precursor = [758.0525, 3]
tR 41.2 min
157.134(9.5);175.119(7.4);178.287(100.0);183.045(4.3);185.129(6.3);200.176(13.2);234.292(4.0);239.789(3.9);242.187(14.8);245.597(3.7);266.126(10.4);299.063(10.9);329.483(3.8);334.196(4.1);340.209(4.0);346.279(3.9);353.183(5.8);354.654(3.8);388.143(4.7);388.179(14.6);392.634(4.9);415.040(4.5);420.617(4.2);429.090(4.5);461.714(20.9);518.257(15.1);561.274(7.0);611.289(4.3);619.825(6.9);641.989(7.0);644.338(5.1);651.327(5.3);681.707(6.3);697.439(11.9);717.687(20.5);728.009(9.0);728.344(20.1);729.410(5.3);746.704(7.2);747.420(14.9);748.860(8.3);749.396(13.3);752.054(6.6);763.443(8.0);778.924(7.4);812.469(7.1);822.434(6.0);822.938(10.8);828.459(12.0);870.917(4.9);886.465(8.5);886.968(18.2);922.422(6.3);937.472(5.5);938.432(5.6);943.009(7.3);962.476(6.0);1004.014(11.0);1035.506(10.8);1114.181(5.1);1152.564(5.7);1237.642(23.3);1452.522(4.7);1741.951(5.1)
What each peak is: 1237.642 y11, 749.396 y13^2+ +FL, 1004.014 y18^2+, 266.126 b2 +HQ, 388.179 b7^2+, 922.422 b8 +F, 461.714 b8^2+, 1035.506 b9 +L, 518.257 b9^2+, 962.476 b17^2+, 752.054 parent-H2O^3+
Leading candidate: HQGDVTHFLPENVHQALMAK
ID confidence: strong, 90%
Calculated mass: 2271.1219 Da; Backbone bonds with an ion: 5 of 19; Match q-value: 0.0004; Species: Escherichia coli; Neutral mass: 2271.136 Da; Order not shown by the fragments: H1-Q2, G3-H7, P10-L17, M18-K20

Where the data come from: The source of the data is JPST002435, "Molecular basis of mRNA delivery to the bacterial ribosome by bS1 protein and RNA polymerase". Biological source: Escherichia coli. Proteolysis was carried out with trypsin. Instrument used: Orbitrap Fusion Lumos. Fragmentation used: HCD.